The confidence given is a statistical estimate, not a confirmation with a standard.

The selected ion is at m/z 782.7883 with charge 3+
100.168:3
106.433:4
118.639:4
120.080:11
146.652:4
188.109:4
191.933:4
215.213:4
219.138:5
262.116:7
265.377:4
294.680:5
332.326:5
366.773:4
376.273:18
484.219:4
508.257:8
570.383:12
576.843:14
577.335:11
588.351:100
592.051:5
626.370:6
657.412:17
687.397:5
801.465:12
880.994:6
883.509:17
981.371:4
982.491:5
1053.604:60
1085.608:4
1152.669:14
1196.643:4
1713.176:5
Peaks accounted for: {"376.273": "y1", "588.351": "y3", "294.680": "y3++", "801.465": "y5", "570.383": "b3", "657.412": "b4", "883.509": "b6", "1053.604": "b8", "1152.669": "b9", "262.116": "int. FN", "508.257": "int. VFFN", "120.080": "imm(F)"}
Potential peptides: {"[TMT6plex]-NLISPELGVVFFNVPDK[TMT6plex]": "near certain"}
Modifications: a TMT 6/10/11-plex tag on the N-terminus and a TMT 6/10/11-plex tag on K17
Formula: C105[13C]8H178N22[15N]2O29
Calculated monoisotopic mass: 2345.3401 Da
Precursor error: +1.3 ppm
Cleavages seen: 8 of 16

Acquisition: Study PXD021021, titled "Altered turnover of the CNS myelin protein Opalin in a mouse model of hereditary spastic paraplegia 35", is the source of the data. The sample originates from Mus musculus. The sample: material: brain myelin; mixed conditions: wild type and FA2H knockout at 6, 13 and 17 months. Enzyme used for proteolysis: trypsin. Recorded on LTQ Orbitrap Velos. These are deconvoluted peaks, so an ion of higher charge, the precursor included, can appear at its 1+ m/z.